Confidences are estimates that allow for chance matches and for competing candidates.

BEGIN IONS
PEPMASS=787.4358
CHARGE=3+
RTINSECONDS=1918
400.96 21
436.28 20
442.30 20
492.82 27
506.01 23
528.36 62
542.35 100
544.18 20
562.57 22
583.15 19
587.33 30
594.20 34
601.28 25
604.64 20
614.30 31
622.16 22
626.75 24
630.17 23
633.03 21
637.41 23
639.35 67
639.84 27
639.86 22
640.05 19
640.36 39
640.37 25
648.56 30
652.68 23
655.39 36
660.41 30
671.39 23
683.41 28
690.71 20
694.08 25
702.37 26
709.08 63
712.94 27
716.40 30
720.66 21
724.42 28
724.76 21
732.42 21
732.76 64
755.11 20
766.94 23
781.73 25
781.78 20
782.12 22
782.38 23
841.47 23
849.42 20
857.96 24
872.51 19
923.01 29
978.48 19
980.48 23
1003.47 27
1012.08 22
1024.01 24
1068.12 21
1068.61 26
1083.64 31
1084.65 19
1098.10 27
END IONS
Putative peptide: STGAAKAVGKVIPELNGKLTGMAF
Match confidence: favoured, 70%
Other candidates: none
Precursor neutral mass: 2359.286 Da
Labelled peaks: {"436.28": "b10++", "542.35": "b12++", "587.33": "b7+", "639.35": "y6+", "655.39": "b14++", "709.08": "b22+++", "732.76": "b23+++", "781.73": "precursor-H2O+++", "923.01": "y18++", "1083.64": "b12+", "1084.65": "b12+ M+1", "1098.10": "b23++"}

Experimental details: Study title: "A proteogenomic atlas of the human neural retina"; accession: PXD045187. The specimen is from Homo sapiens. Conditions of this sample: material: neural retina; clinical group: healthy (no visual impairment). The digest was prepared with chymotrypsin. Spectra from timsTOF Pro 2. Fragment m/z values are accurate only to about 0.5.